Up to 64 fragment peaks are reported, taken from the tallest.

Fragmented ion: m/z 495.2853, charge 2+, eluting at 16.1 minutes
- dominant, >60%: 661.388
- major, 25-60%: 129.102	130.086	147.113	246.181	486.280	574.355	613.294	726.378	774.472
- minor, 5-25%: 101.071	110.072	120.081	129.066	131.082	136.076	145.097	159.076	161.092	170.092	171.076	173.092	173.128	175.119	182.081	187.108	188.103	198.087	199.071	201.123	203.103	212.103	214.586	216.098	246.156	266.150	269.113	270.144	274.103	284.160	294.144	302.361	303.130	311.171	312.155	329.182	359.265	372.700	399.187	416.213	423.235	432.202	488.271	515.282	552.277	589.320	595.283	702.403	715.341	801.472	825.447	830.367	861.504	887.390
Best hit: QSISSQIVK 99%
Elemental formula: C42H76N12O15; Error: +0.7 ppm; Explained intensity: 61%; Backbone bonds with an ion: 7 of 8; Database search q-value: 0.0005; Precursor neutral mass: 988.556 Da
Annotated peaks: [(147.113, "y1"), (246.181, "y2"), (359.265, "y3"), (574.355, "y5"), (661.388, "y6"), (774.472, "y7"), (861.504, "y8"), (216.098, "b2"), (329.182, "b3"), (416.213, "b4"), (129.102, "y1-H2O"), (130.086, "y1-NH3"), (198.087, "b2-H2O"), (199.071, "b2-NH3"), (311.171, "b3-H2O"), (312.155, "b3-NH3"), (399.187, "b4-NH3"), (613.294, "b6-H2O"), (726.378, "b7-H2O"), (825.447, "b8-H2O"), (101.071, "a1"), (188.103, "a2"), (486.280, "precursor-H2O++"), (173.128, "int. SI-CO"), (201.123, "int. SI"), (303.130, "int. SSQ")]

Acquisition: The sample was obtained from Legionella pneumophila. Digestion was done with trypsin. Fragmentation by HCD; spectra measured on Q Exactive.